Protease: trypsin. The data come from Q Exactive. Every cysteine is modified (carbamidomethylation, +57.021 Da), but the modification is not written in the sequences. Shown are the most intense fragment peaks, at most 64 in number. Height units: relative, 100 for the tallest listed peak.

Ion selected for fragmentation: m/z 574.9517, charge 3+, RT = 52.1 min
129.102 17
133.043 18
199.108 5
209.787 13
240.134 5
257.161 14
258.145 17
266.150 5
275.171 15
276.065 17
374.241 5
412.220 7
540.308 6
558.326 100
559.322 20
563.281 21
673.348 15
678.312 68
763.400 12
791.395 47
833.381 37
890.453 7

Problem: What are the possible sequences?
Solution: KGDYVDIVCDPSVQK (prob. 0.99)

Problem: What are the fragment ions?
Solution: y5 (558.326), b6 (678.312), b7 (791.395), y7 (833.381), b5 (563.281), Imm-C(cam) (133.043), y1-H2O (129.102), internal-CD (276.065), y2-NH3 (258.145), y2 (275.171), y6 (673.348), y2-H2O (257.161), a7 (763.400), b8 (890.453), internal-PSVQ (412.220), y5-H2O (540.308), y3 (374.241)

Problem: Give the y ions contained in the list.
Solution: y2, y3, y5, y6 and y7.

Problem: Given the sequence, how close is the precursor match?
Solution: Against the calculated m/z of 574.9504, the error is +2.2 ppm.